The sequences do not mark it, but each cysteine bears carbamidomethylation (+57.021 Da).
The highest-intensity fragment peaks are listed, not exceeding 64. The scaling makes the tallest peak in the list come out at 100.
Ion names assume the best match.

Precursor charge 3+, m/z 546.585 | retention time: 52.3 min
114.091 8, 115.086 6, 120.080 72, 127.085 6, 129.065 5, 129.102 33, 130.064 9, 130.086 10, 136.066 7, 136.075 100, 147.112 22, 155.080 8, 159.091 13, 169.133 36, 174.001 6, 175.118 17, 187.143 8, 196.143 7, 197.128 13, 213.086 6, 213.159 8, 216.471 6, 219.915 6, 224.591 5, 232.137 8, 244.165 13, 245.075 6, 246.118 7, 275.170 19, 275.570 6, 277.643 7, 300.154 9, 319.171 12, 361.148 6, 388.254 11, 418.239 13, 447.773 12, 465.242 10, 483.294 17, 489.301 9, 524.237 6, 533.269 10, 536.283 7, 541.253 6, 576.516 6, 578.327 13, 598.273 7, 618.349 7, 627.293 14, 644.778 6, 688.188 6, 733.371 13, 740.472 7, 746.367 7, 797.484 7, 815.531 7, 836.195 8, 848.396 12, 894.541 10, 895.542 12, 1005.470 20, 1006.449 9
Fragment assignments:
147.112: y1+
275.170: y3+
388.254: y4+
489.301: y5+
618.349: y6+
733.371: y7+
848.396: y8+
627.293: b5+
129.102: y1-H2O+
130.086: y1-NH3+
120.080: immonium F
136.075: immonium Y
Peptide candidates: {"M(ox)KGFFYDDETLGAK": "99%"}
Modifications: oxidation on M1 | Elemental formula: C74H108N16O24S | Calculated mass: 1636.7443 Da | Share of listed intensity explained: 41% | Bonds covered: 8 of 13 | Neutral mass: 1636.733 Da

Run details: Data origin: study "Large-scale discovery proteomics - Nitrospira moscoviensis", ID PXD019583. Material from Nitrospira moscoviensis was analysed. The digest was prepared with trypsin. The spectra were recorded on Q Exactive.